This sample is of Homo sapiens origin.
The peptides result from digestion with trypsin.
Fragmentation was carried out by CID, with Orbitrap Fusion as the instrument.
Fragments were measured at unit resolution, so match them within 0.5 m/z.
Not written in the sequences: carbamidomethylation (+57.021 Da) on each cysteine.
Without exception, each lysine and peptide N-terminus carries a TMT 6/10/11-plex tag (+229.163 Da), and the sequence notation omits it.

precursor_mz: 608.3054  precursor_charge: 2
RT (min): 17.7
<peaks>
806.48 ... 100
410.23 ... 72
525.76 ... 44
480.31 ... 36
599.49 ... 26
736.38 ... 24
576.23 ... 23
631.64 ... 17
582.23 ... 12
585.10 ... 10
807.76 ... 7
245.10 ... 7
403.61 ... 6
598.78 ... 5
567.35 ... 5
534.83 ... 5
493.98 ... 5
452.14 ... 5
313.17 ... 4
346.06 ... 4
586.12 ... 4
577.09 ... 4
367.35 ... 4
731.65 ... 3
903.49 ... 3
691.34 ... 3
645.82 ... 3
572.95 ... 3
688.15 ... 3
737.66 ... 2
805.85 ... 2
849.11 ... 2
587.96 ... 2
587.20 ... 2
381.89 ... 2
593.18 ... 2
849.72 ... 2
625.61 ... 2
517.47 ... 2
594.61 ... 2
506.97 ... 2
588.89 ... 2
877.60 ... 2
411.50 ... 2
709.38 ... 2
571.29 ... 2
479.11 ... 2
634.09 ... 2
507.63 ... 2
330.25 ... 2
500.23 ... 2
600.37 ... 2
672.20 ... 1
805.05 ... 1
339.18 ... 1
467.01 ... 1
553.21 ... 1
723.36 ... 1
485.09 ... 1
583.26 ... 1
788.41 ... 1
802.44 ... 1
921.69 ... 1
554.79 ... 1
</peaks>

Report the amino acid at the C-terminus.
Phenylalanine, symbol F.

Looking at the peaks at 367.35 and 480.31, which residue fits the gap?
It works out to 112.96, which fits leucine or isoleucine (L/I) (residue mass 113.08).

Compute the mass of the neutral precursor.
1214.596 Da. Working: subtract the proton mass 1.00728 from the m/z, then multiply by 2.

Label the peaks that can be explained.
313.17 is y2 +M[+15.9949]F; 410.23 is y3 +P; 736.38 is y6 +PND; 367.35 is b1 +H; 480.31 is b2 +L; 806.48 is b5 +PND; 903.49 is b6 +P; 525.76 is b7^2 +M[+15.9949]; 599.49 is prec-H2O^2

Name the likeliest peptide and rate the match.
HLPNDPM[+15.9949]F (99%)

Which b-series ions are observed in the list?
b1, b2, b5, b6 and b7.

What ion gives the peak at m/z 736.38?
For m/z 736.38, the assignment is y6: the last 6 residues (PNDPMF), charge 1+.

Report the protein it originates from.
Citrate synthase, mitochondrial (CS, O75390), residues 367 to 374.

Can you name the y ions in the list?
y2, y3 and y6.